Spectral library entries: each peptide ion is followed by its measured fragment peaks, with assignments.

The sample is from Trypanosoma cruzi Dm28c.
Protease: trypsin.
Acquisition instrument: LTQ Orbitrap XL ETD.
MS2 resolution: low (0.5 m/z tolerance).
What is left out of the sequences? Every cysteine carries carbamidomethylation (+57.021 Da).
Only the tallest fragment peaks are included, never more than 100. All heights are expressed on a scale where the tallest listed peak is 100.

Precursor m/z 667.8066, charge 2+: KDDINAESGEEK
[
mz: 276.10 | intensity: 12 | ann: y(2)
mz: 342.19 | intensity: 16 | ann: b(3)-NH3
mz: 487.44 | intensity: 13
mz: 511.51 | intensity: 13
mz: 521.32 | intensity: 16
mz: 522.44 | intensity: 13
mz: 528.28 | intensity: 15
mz: 531.22 | intensity: 15
mz: 536.17 | intensity: 15
mz: 538.31 | intensity: 12
mz: 540.33 | intensity: 24
mz: 545.39 | intensity: 20
mz: 549.32 | intensity: 53 | ann: y(5)
mz: 552.44 | intensity: 14
mz: 554.23 | intensity: 17
mz: 561.37 | intensity: 18
mz: 562.38 | intensity: 16
mz: 563.33 | intensity: 24
mz: 565.54 | intensity: 14
mz: 567.40 | intensity: 12
mz: 568.37 | intensity: 22 | ann: b(5)-H2O
mz: 569.36 | intensity: 20
mz: 574.34 | intensity: 16
mz: 575.34 | intensity: 13
mz: 576.33 | intensity: 16
mz: 577.39 | intensity: 18
mz: 578.42 | intensity: 16
mz: 579.51 | intensity: 23
mz: 580.32 | intensity: 30
mz: 581.26 | intensity: 20
mz: 585.45 | intensity: 23
mz: 586.30 | intensity: 24 | ann: b(5)
mz: 587.32 | intensity: 14
mz: 588.27 | intensity: 16
mz: 589.41 | intensity: 27
mz: 590.33 | intensity: 19
mz: 591.34 | intensity: 13
mz: 592.38 | intensity: 18
mz: 594.44 | intensity: 23
mz: 595.36 | intensity: 15
mz: 596.44 | intensity: 17
mz: 597.53 | intensity: 19
mz: 598.64 | intensity: 13
mz: 599.49 | intensity: 13
mz: 600.45 | intensity: 17
mz: 601.40 | intensity: 21
mz: 602.46 | intensity: 14
mz: 603.33 | intensity: 40
mz: 604.28 | intensity: 44
mz: 605.35 | intensity: 47
mz: 606.46 | intensity: 25
mz: 607.53 | intensity: 25
mz: 608.49 | intensity: 27
mz: 609.37 | intensity: 32
mz: 610.44 | intensity: 28
mz: 611.44 | intensity: 12
mz: 612.55 | intensity: 14
mz: 613.32 | intensity: 16
mz: 614.44 | intensity: 19
mz: 615.45 | intensity: 24
mz: 616.44 | intensity: 39
mz: 617.46 | intensity: 18
mz: 618.49 | intensity: 13
mz: 619.53 | intensity: 18
mz: 620.31 | intensity: 30
mz: 621.36 | intensity: 57
mz: 622.33 | intensity: 100
mz: 623.38 | intensity: 68
mz: 624.52 | intensity: 30
mz: 625.32 | intensity: 29
mz: 626.07 | intensity: 15
mz: 627.34 | intensity: 52
mz: 628.23 | intensity: 28
mz: 628.91 | intensity: 35
mz: 629.88 | intensity: 14
mz: 631.29 | intensity: 77
mz: 632.25 | intensity: 74
mz: 633.24 | intensity: 82
mz: 634.19 | intensity: 90
mz: 635.18 | intensity: 34
mz: 636.03 | intensity: 47
mz: 637.01 | intensity: 49
mz: 638.21 | intensity: 68
mz: 639.22 | intensity: 90
mz: 640.37 | intensity: 86
mz: 641.37 | intensity: 45
mz: 642.40 | intensity: 12
mz: 678.29 | intensity: 15 | ann: y(6)
mz: 695.80 | intensity: 15
mz: 749.42 | intensity: 34 | ann: y(7)
mz: 786.37 | intensity: 19 | ann: b(7)
mz: 863.37 | intensity: 49 | ann: y(8)
mz: 864.45 | intensity: 17 | ann: y(8) M+1
mz: 976.46 | intensity: 25 | ann: y(9)
mz: 1059.45 | intensity: 26 | ann: b(10)
mz: 1060.48 | intensity: 15 | ann: b(10) M+1
mz: 1091.42 | intensity: 21 | ann: y(10)
mz: 1188.50 | intensity: 19 | ann: b(11)
mz: 1206.51 | intensity: 35 | ann: y(11)
mz: 1207.52 | intensity: 21 | ann: y(11) M+1
]
How sure: very strong, 99%

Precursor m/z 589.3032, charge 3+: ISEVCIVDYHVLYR
[
mz: 201.06 | intensity: 5 | ann: b(2)
mz: 249.07 | intensity: 9
mz: 277.15 | intensity: 5
mz: 312.06 | intensity: 12 | ann: b(3)-H2O
mz: 316.19 | intensity: 5
mz: 344.28 | intensity: 6
mz: 425.56 | intensity: 14
mz: 426.35 | intensity: 8
mz: 436.35 | intensity: 6
mz: 451.33 | intensity: 7 | ann: y(3)
mz: 453.29 | intensity: 7
mz: 474.46 | intensity: 6
mz: 483.16 | intensity: 10 | ann: y(7)^2+
mz: 483.93 | intensity: 11
mz: 485.16 | intensity: 8
mz: 488.27 | intensity: 9
mz: 501.19 | intensity: 7
mz: 503.34 | intensity: 6
mz: 506.43 | intensity: 8
mz: 507.37 | intensity: 5
mz: 510.50 | intensity: 8
mz: 512.51 | intensity: 8
mz: 513.48 | intensity: 6
mz: 515.51 | intensity: 6
mz: 516.39 | intensity: 9
mz: 517.39 | intensity: 5
mz: 522.59 | intensity: 10
mz: 523.84 | intensity: 6
mz: 526.60 | intensity: 6
mz: 527.86 | intensity: 6
mz: 530.35 | intensity: 8
mz: 531.30 | intensity: 10 | ann: b(9)-H2O^2+
mz: 532.83 | intensity: 42 | ann: y(8)^2+
mz: 534.05 | intensity: 8
mz: 535.31 | intensity: 10
mz: 537.61 | intensity: 7
mz: 542.07 | intensity: 8
mz: 543.36 | intensity: 11
mz: 544.38 | intensity: 9
mz: 545.48 | intensity: 15
mz: 549.59 | intensity: 7
mz: 550.41 | intensity: 12 | ann: y(4)
mz: 551.12 | intensity: 5
mz: 551.94 | intensity: 10 | ann: y(13)^3+
mz: 553.16 | intensity: 10
mz: 554.13 | intensity: 7
mz: 554.99 | intensity: 7
mz: 556.25 | intensity: 9
mz: 557.46 | intensity: 7
mz: 558.31 | intensity: 6
mz: 559.63 | intensity: 6
mz: 561.40 | intensity: 9
mz: 562.50 | intensity: 11
mz: 563.46 | intensity: 8
mz: 640.34 | intensity: 8
mz: 641.61 | intensity: 7
mz: 648.39 | intensity: 9
mz: 654.68 | intensity: 6
mz: 657.54 | intensity: 6
mz: 661.56 | intensity: 10
mz: 667.86 | intensity: 6
mz: 669.55 | intensity: 90 | ann: y(10)^2+
mz: 670.38 | intensity: 18
mz: 674.68 | intensity: 7
mz: 682.49 | intensity: 7
mz: 685.34 | intensity: 10
mz: 686.32 | intensity: 8
mz: 687.37 | intensity: 9 | ann: y(5)
mz: 689.48 | intensity: 6
mz: 695.17 | intensity: 5
mz: 696.36 | intensity: 6
mz: 698.34 | intensity: 16
mz: 702.41 | intensity: 6 | ann: b(6)
mz: 704.70 | intensity: 6
mz: 707.97 | intensity: 7
mz: 718.96 | intensity: 69 | ann: y(11)^2+
mz: 719.79 | intensity: 10
mz: 726.14 | intensity: 6
mz: 727.22 | intensity: 16
mz: 744.43 | intensity: 5
mz: 750.59 | intensity: 5
mz: 760.36 | intensity: 5
mz: 761.47 | intensity: 6
mz: 763.32 | intensity: 5
mz: 768.52 | intensity: 7
mz: 774.50 | intensity: 19 | ann: y(12)-H2O^2+
mz: 775.46 | intensity: 6
mz: 783.49 | intensity: 100 | ann: y(12)^2+
mz: 784.36 | intensity: 21
mz: 818.03 | intensity: 11 | ann: y(13)-H2O^2+
mz: 827.07 | intensity: 97 | ann: y(13)^2+
mz: 828.00 | intensity: 22
mz: 831.72 | intensity: 11
mz: 832.46 | intensity: 14 | ann: y(6)-H2O
mz: 853.70 | intensity: 5
mz: 902.32 | intensity: 50
mz: 916.40 | intensity: 6 | ann: b(8)
mz: 965.46 | intensity: 7 | ann: y(7)
mz: 1064.55 | intensity: 6 | ann: y(8)
mz: 1065.45 | intensity: 6
]
How sure: very strong, 99%

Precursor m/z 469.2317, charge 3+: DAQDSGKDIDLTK
[
mz: 159.08 | intensity: 7
mz: 187.05 | intensity: 6 | ann: b(2)
mz: 207.15 | intensity: 2
mz: 223.09 | intensity: 6
mz: 235.11 | intensity: 2
mz: 251.09 | intensity: 5
mz: 252.17 | intensity: 2
mz: 295.15 | intensity: 2
mz: 297.08 | intensity: 4
mz: 315.17 | intensity: 2 | ann: b(3)
mz: 334.32 | intensity: 2
mz: 351.02 | intensity: 2
mz: 359.33 | intensity: 2
mz: 361.26 | intensity: 3 | ann: y(3)
mz: 364.13 | intensity: 5
mz: 365.14 | intensity: 3
mz: 375.17 | intensity: 2
mz: 378.27 | intensity: 3
mz: 383.43 | intensity: 3
mz: 387.20 | intensity: 2
mz: 388.26 | intensity: 2
mz: 389.18 | intensity: 2
mz: 394.16 | intensity: 2
mz: 395.32 | intensity: 3
mz: 397.22 | intensity: 3
mz: 401.21 | intensity: 3
mz: 404.41 | intensity: 3
mz: 405.29 | intensity: 4
mz: 406.27 | intensity: 4
mz: 407.22 | intensity: 6
mz: 409.29 | intensity: 4
mz: 410.21 | intensity: 3
mz: 412.25 | intensity: 3
mz: 414.27 | intensity: 2
mz: 416.37 | intensity: 2
mz: 417.24 | intensity: 5
mz: 418.21 | intensity: 4
mz: 419.41 | intensity: 3
mz: 421.28 | intensity: 3
mz: 422.25 | intensity: 4
mz: 423.25 | intensity: 7
mz: 424.26 | intensity: 9
mz: 425.30 | intensity: 7
mz: 426.29 | intensity: 4
mz: 427.51 | intensity: 2
mz: 428.36 | intensity: 3
mz: 429.51 | intensity: 3
mz: 430.54 | intensity: 8
mz: 432.61 | intensity: 4
mz: 433.26 | intensity: 6
mz: 434.16 | intensity: 8
mz: 435.02 | intensity: 4
mz: 435.96 | intensity: 4
mz: 437.00 | intensity: 6
mz: 437.76 | intensity: 6
mz: 438.47 | intensity: 4
mz: 439.35 | intensity: 5
mz: 440.29 | intensity: 6
mz: 441.25 | intensity: 8
mz: 442.40 | intensity: 7
mz: 443.49 | intensity: 5
mz: 444.51 | intensity: 3
mz: 445.39 | intensity: 5
mz: 476.31 | intensity: 7 | ann: y(4)
mz: 485.29 | intensity: 4
mz: 486.27 | intensity: 3
mz: 488.83 | intensity: 15 | ann: y(9)^2+
mz: 530.29 | intensity: 3
mz: 531.25 | intensity: 2
mz: 537.50 | intensity: 4
mz: 546.44 | intensity: 50 | ann: y(10)^2+
mz: 547.36 | intensity: 2
mz: 566.61 | intensity: 2
mz: 572.28 | intensity: 6
mz: 573.35 | intensity: 8
mz: 574.35 | intensity: 3
mz: 585.43 | intensity: 3
mz: 589.34 | intensity: 2 | ann: y(5)
mz: 592.65 | intensity: 3
mz: 596.29 | intensity: 3
mz: 597.31 | intensity: 3
mz: 601.65 | intensity: 31
mz: 602.34 | intensity: 14
mz: 604.32 | intensity: 5
mz: 610.43 | intensity: 100 | ann: y(11)^2+
mz: 611.34 | intensity: 5
mz: 619.28 | intensity: 2
mz: 628.43 | intensity: 2
mz: 645.56 | intensity: 3
mz: 646.37 | intensity: 2
mz: 650.96 | intensity: 11
mz: 659.28 | intensity: 3
mz: 660.33 | intensity: 3
mz: 661.36 | intensity: 2
mz: 676.29 | intensity: 3
mz: 685.37 | intensity: 5
mz: 686.43 | intensity: 9 | ann: y(6)-H2O
mz: 687.38 | intensity: 2 | ann: y(6)-H2O M+1
mz: 703.37 | intensity: 5
mz: 704.36 | intensity: 3
]
How sure: very strong, 99%

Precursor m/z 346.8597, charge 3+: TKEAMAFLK
[
mz: 120.07 | intensity: 6 | ann: immonium F
mz: 129.02 | intensity: 7
mz: 136.05 | intensity: 21
mz: 138.01 | intensity: 9
mz: 146.99 | intensity: 13 | ann: y(1)
mz: 157.04 | intensity: 6
mz: 168.09 | intensity: 6
mz: 175.07 | intensity: 16
mz: 181.09 | intensity: 10
mz: 191.15 | intensity: 5
mz: 201.12 | intensity: 10
mz: 204.11 | intensity: 7
mz: 213.15 | intensity: 5
mz: 219.04 | intensity: 12
mz: 231.10 | intensity: 16
mz: 232.15 | intensity: 5
mz: 234.28 | intensity: 16
mz: 239.42 | intensity: 17
mz: 240.14 | intensity: 8
mz: 242.13 | intensity: 5
mz: 243.15 | intensity: 39
mz: 246.16 | intensity: 7
mz: 248.19 | intensity: 9
mz: 249.29 | intensity: 5
mz: 253.14 | intensity: 6
mz: 256.15 | intensity: 9
mz: 257.14 | intensity: 28
mz: 258.31 | intensity: 20
mz: 259.39 | intensity: 24
mz: 260.16 | intensity: 28 | ann: y(2)
mz: 261.11 | intensity: 8
mz: 266.11 | intensity: 16
mz: 267.14 | intensity: 43
mz: 268.16 | intensity: 5
mz: 272.22 | intensity: 5
mz: 273.15 | intensity: 6
mz: 274.11 | intensity: 5
mz: 275.13 | intensity: 19
mz: 278.67 | intensity: 11
mz: 280.00 | intensity: 8
mz: 281.14 | intensity: 26 | ann: b(5)^2+
mz: 283.11 | intensity: 8
mz: 284.11 | intensity: 11
mz: 285.12 | intensity: 9
mz: 287.06 | intensity: 6
mz: 288.17 | intensity: 44
mz: 289.18 | intensity: 5
mz: 292.13 | intensity: 56
mz: 293.24 | intensity: 11
mz: 294.10 | intensity: 14
mz: 295.08 | intensity: 13
mz: 296.23 | intensity: 6
mz: 297.21 | intensity: 6
mz: 300.06 | intensity: 15
mz: 301.12 | intensity: 34
mz: 302.26 | intensity: 36
mz: 303.14 | intensity: 13
mz: 304.15 | intensity: 7
mz: 305.21 | intensity: 10 | ann: y(5)^2+
mz: 306.29 | intensity: 6
mz: 309.36 | intensity: 6
mz: 310.09 | intensity: 8
mz: 311.10 | intensity: 15
mz: 312.08 | intensity: 30
mz: 313.05 | intensity: 6
mz: 314.14 | intensity: 9
mz: 315.25 | intensity: 11
mz: 316.52 | intensity: 18
mz: 317.28 | intensity: 9
mz: 318.10 | intensity: 22
mz: 319.14 | intensity: 32
mz: 320.44 | intensity: 8
mz: 322.22 | intensity: 9
mz: 323.07 | intensity: 5
mz: 328.14 | intensity: 5
mz: 329.12 | intensity: 5
mz: 390.16 | intensity: 9 | ann: b(7)^2+ or y(3)-NH3
mz: 401.25 | intensity: 100
mz: 402.24 | intensity: 23
mz: 405.28 | intensity: 9 | ann: y(7)^2+
mz: 407.23 | intensity: 50 | ann: y(3)
mz: 408.19 | intensity: 13 | ann: y(3) M+1
mz: 412.27 | intensity: 5
mz: 419.33 | intensity: 9
mz: 423.36 | intensity: 7
mz: 430.29 | intensity: 15 | ann: b(4)
mz: 435.20 | intensity: 12
mz: 436.25 | intensity: 5
mz: 469.39 | intensity: 7
mz: 473.17 | intensity: 5
mz: 478.26 | intensity: 96 | ann: y(4)
mz: 479.26 | intensity: 20 | ann: y(4) M+1
mz: 512.28 | intensity: 24
mz: 513.28 | intensity: 7
mz: 529.35 | intensity: 12
mz: 536.25 | intensity: 10
mz: 561.24 | intensity: 18 | ann: b(5)
mz: 575.31 | intensity: 19
mz: 576.33 | intensity: 7
mz: 593.30 | intensity: 6
]
How sure: very strong, 98%

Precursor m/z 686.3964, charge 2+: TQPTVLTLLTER
[
mz: 195.12 | intensity: 2
mz: 230.07 | intensity: 15 | ann: b(2)
mz: 280.18 | intensity: 2
mz: 298.23 | intensity: 2
mz: 304.21 | intensity: 2
mz: 343.11 | intensity: 1
mz: 405.19 | intensity: 9 | ann: y(3)
mz: 406.14 | intensity: 1 | ann: y(3) M+1
mz: 411.29 | intensity: 2 | ann: b(4)-NH3
mz: 429.17 | intensity: 2
mz: 431.16 | intensity: 2
mz: 483.25 | intensity: 2
mz: 491.31 | intensity: 1
mz: 492.34 | intensity: 2
mz: 494.36 | intensity: 1
mz: 509.31 | intensity: 5 | ann: b(5)-H2O
mz: 510.28 | intensity: 2
mz: 512.30 | intensity: 2
mz: 518.34 | intensity: 11 | ann: y(4)
mz: 519.33 | intensity: 3 | ann: y(4) M+1
mz: 522.06 | intensity: 1
mz: 526.37 | intensity: 1
mz: 527.36 | intensity: 4 | ann: b(5)
mz: 549.56 | intensity: 1
mz: 554.12 | intensity: 1
mz: 562.98 | intensity: 17 | ann: y(10)-H2O^2+
mz: 565.01 | intensity: 1
mz: 570.44 | intensity: 1
mz: 571.98 | intensity: 95 | ann: y(10)^2+
mz: 572.86 | intensity: 5
mz: 573.81 | intensity: 2
mz: 581.39 | intensity: 2
mz: 587.26 | intensity: 2
mz: 589.25 | intensity: 1
mz: 605.38 | intensity: 1
mz: 607.43 | intensity: 1
mz: 613.37 | intensity: 1
mz: 621.36 | intensity: 3
mz: 622.37 | intensity: 5 | ann: b(6)-H2O
mz: 623.36 | intensity: 2
mz: 625.48 | intensity: 3
mz: 626.65 | intensity: 2
mz: 627.36 | intensity: 2
mz: 629.23 | intensity: 1
mz: 630.38 | intensity: 5
mz: 631.39 | intensity: 9 | ann: y(5)
mz: 632.39 | intensity: 3 | ann: y(5) M+1
mz: 637.79 | intensity: 1
mz: 640.41 | intensity: 6 | ann: b(6)
mz: 641.39 | intensity: 4
mz: 642.35 | intensity: 2
mz: 646.48 | intensity: 1
mz: 647.52 | intensity: 2
mz: 648.82 | intensity: 1
mz: 650.12 | intensity: 3
mz: 651.24 | intensity: 5
mz: 653.58 | intensity: 1
mz: 655.00 | intensity: 3
mz: 656.14 | intensity: 2
mz: 657.40 | intensity: 2
mz: 658.38 | intensity: 2
mz: 659.51 | intensity: 4
mz: 662.33 | intensity: 2
mz: 723.44 | intensity: 2 | ann: b(7)-H2O
mz: 732.44 | intensity: 20 | ann: y(6)
mz: 733.47 | intensity: 6 | ann: y(6) M+1
mz: 738.31 | intensity: 2
mz: 741.48 | intensity: 3 | ann: b(7)
mz: 742.47 | intensity: 2 | ann: b(7) M+1
mz: 767.71 | intensity: 2
mz: 774.29 | intensity: 2
mz: 782.72 | intensity: 2
mz: 787.60 | intensity: 2
mz: 788.42 | intensity: 1
mz: 791.54 | intensity: 2
mz: 827.63 | intensity: 2
mz: 836.53 | intensity: 3 | ann: b(8)-H2O
mz: 839.60 | intensity: 1
mz: 845.48 | intensity: 28 | ann: y(7)
mz: 846.52 | intensity: 10 | ann: y(7) M+1
mz: 848.45 | intensity: 1
mz: 854.45 | intensity: 2 | ann: b(8)
mz: 855.47 | intensity: 2
mz: 902.40 | intensity: 2
mz: 931.61 | intensity: 2
mz: 944.58 | intensity: 8 | ann: y(8)
mz: 945.56 | intensity: 2 | ann: y(8) M+1
mz: 949.60 | intensity: 2
mz: 950.61 | intensity: 1
mz: 967.57 | intensity: 3 | ann: b(9)
mz: 968.57 | intensity: 2 | ann: b(9) M+1
mz: 1045.64 | intensity: 3 | ann: y(9)
mz: 1055.58 | intensity: 2
mz: 1068.63 | intensity: 1
mz: 1124.64 | intensity: 6 | ann: y(10)-H2O
mz: 1125.59 | intensity: 3
mz: 1142.60 | intensity: 100 | ann: y(10)
mz: 1143.64 | intensity: 59 | ann: y(10) M+1
mz: 1144.74 | intensity: 2
mz: 1146.44 | intensity: 1
]
How sure: very strong, 99%

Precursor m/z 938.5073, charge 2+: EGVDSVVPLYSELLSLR
[
mz: 383.23 | intensity: 2 | ann: b(4)-H2O
mz: 401.20 | intensity: 3 | ann: b(4)
mz: 412.58 | intensity: 2
mz: 419.30 | intensity: 1
mz: 426.30 | intensity: 2
mz: 436.27 | intensity: 1
mz: 451.48 | intensity: 1
mz: 452.18 | intensity: 3
mz: 453.24 | intensity: 1
mz: 458.27 | intensity: 1
mz: 470.20 | intensity: 4 | ann: b(5)-H2O
mz: 473.29 | intensity: 1
mz: 488.33 | intensity: 3 | ann: y(4)
mz: 506.21 | intensity: 1
mz: 509.29 | intensity: 1
mz: 523.28 | intensity: 2
mz: 542.34 | intensity: 2
mz: 551.14 | intensity: 7
mz: 559.40 | intensity: 1
mz: 569.23 | intensity: 6 | ann: b(6)-H2O
mz: 587.28 | intensity: 5 | ann: b(6)
mz: 611.40 | intensity: 2
mz: 613.98 | intensity: 1
mz: 636.47 | intensity: 2
mz: 640.39 | intensity: 3
mz: 645.62 | intensity: 2
mz: 658.40 | intensity: 3 | ann: a(7)
mz: 662.38 | intensity: 1
mz: 668.31 | intensity: 7 | ann: b(7)-H2O
mz: 669.43 | intensity: 2 | ann: b(7)-H2O M+1
mz: 686.39 | intensity: 7 | ann: b(7)
mz: 690.27 | intensity: 2
mz: 730.56 | intensity: 2 | ann: y(6)
mz: 731.88 | intensity: 2
mz: 741.01 | intensity: 2
mz: 758.80 | intensity: 3
mz: 763.40 | intensity: 1
mz: 771.65 | intensity: 2
mz: 773.35 | intensity: 2
mz: 782.63 | intensity: 3
mz: 783.57 | intensity: 1
mz: 791.15 | intensity: 2
mz: 797.17 | intensity: 1
mz: 802.27 | intensity: 1
mz: 805.47 | intensity: 1
mz: 808.69 | intensity: 2
mz: 810.35 | intensity: 2
mz: 817.58 | intensity: 9 | ann: y(7)
mz: 818.45 | intensity: 1 | ann: y(7) M+1
mz: 823.38 | intensity: 2
mz: 827.31 | intensity: 1
mz: 856.30 | intensity: 2
mz: 858.35 | intensity: 2
mz: 863.74 | intensity: 3
mz: 875.30 | intensity: 2
mz: 879.17 | intensity: 1
mz: 886.03 | intensity: 1
mz: 888.89 | intensity: 2
mz: 889.70 | intensity: 2
mz: 893.71 | intensity: 2
mz: 894.68 | intensity: 3
mz: 896.67 | intensity: 2
mz: 897.59 | intensity: 5
mz: 902.41 | intensity: 2
mz: 903.44 | intensity: 2
mz: 906.82 | intensity: 2
mz: 908.13 | intensity: 2
mz: 955.70 | intensity: 2
mz: 965.93 | intensity: 2
mz: 969.48 | intensity: 2
mz: 980.59 | intensity: 6 | ann: y(8)
mz: 981.59 | intensity: 3 | ann: y(8) M+1
mz: 1011.30 | intensity: 1
mz: 1031.88 | intensity: 2
mz: 1041.43 | intensity: 2
mz: 1042.42 | intensity: 2
mz: 1049.95 | intensity: 2
mz: 1055.57 | intensity: 2
mz: 1059.46 | intensity: 2 | ann: b(10)
mz: 1067.25 | intensity: 2
mz: 1089.44 | intensity: 2
mz: 1093.58 | intensity: 3 | ann: y(9)
mz: 1106.82 | intensity: 2
mz: 1109.71 | intensity: 1
mz: 1140.64 | intensity: 2
mz: 1152.04 | intensity: 1
mz: 1190.62 | intensity: 100 | ann: y(10)
mz: 1191.61 | intensity: 47 | ann: y(10) M+1
mz: 1192.60 | intensity: 3
mz: 1197.79 | intensity: 1
mz: 1213.50 | intensity: 2
mz: 1231.66 | intensity: 1
mz: 1234.82 | intensity: 2
mz: 1289.67 | intensity: 20 | ann: y(11)
mz: 1290.64 | intensity: 15 | ann: y(11) M+1
mz: 1388.75 | intensity: 2
mz: 1389.64 | intensity: 2
mz: 1501.94 | intensity: 2
mz: 1588.63 | intensity: 1
mz: 1591.75 | intensity: 1
]
How sure: very strong, 99%